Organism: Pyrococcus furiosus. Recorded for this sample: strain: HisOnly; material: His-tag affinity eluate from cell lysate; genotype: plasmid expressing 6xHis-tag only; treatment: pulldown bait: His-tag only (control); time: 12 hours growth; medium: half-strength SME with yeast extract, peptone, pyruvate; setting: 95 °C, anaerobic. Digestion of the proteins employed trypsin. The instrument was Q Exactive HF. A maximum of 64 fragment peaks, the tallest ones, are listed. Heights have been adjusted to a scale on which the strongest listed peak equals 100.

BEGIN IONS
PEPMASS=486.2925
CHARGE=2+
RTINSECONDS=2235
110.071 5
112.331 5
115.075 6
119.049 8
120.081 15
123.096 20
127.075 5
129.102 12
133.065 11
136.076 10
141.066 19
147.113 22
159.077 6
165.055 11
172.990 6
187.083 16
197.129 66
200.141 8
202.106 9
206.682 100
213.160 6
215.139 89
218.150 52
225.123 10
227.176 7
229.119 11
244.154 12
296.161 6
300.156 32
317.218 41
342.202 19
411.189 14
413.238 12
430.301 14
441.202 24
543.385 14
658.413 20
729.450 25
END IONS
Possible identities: {"ELADLLVAK": "99%"}
Precursor error: +0.6 ppm
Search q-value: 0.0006
Source protein: MBL fold hydrolase (PFDSM3638_03460, A0A5C0XNM5)
Position in protein: 265-273
Species: Pyrococcus furiosus
Measured neutral mass: 970.570 Da
Order taken from the database: E1-L2
Identified fragments: [(129.102, "y1-H2O"), (147.113, "y1"), (200.141, "y2-H2O"), (213.160, "internal LV"), (215.139, "a2"), (218.150, "y2"), (225.123, "b2-H2O"), (227.176, "internal LL"), (229.119, "internal DL"), (296.161, "b3-H2O"), (300.156, "internal LAD"), (317.218, "y3"), (342.202, "internal DLL"), (411.189, "b4-H2O"), (413.238, "internal LADL"), (430.301, "y4"), (543.385, "y5"), (658.413, "y6"), (729.450, "y7")]